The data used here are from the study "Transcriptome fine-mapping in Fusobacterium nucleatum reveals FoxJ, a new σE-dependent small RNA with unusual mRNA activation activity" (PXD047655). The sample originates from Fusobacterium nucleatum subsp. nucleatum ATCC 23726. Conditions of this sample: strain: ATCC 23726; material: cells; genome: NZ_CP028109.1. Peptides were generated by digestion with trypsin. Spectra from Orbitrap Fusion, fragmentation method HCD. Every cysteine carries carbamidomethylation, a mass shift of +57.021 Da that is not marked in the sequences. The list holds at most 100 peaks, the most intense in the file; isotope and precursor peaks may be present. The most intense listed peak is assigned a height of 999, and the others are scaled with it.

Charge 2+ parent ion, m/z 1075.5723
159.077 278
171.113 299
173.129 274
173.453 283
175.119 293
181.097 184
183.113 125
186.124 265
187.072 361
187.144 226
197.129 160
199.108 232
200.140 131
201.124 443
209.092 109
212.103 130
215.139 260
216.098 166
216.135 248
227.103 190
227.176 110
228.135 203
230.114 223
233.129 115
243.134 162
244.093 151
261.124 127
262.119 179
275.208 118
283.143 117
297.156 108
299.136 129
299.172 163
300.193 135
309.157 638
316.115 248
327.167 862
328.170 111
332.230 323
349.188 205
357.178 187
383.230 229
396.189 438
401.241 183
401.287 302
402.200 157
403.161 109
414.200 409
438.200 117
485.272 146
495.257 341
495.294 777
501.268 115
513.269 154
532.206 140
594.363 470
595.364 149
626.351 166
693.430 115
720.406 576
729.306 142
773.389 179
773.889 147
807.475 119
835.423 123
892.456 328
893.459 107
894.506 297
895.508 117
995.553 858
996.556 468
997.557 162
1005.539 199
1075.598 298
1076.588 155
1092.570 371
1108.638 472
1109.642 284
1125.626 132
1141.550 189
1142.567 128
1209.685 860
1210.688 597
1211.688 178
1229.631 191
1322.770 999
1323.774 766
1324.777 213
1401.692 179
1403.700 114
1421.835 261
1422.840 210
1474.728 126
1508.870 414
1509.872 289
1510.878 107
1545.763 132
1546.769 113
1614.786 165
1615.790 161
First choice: DAEPTQSVLTITSNVVYGKK
Est. probability: 99%
Monoisotopic mass: 2149.1267 Da
Share of listed intensity explained: 53%
Backbone bonds with an ion: 15 of 19
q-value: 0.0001
Protein: Formate acetyltransferase (pflB, D5RDZ7)
Species: Fusobacterium nucleatum
Ion assignments: 275.208 y2+ +KK | 332.230 y3+ +G | 495.294 y4+ +Y | 594.363 y5+ +V | 693.430 y6+ +V | 807.475 y7+ +N | 894.506 y8+ +S | 995.553 y9+ +T | 1108.638 y10+ +I | 1209.685 y11+ +T | 1322.770 y12+ +L | 1421.835 y13+ +V | 1508.870 y14+ +S | 187.072 b2+ +DA | 316.115 b3+ +E | 729.306 b7+ | 159.077 a2+ | 300.193 SVL internal | 309.157 PTQ-H2O internal | 327.167 PTQ internal | 349.188 YGK internal | 401.241 SVLT internal | 402.200 TSNV internal | 414.200 PTQS internal | 513.269 PTQSV internal | 626.351 PTQSVL internal | 328.170 PTQ internal isotope | 595.364 y5+ isotope | 895.508 y8+ isotope | 996.556 y9+ isotope | 997.557 y9+ 2nd isotope | 1109.642 y10+ isotope | 1210.688 y11+ isotope | 1211.688 y11+ 2nd isotope | 1323.774 y12+ isotope | 1324.777 y12+ 2nd isotope | 1422.840 y13+ isotope | 1509.872 y14+ isotope | 1510.878 y14+ 2nd isotope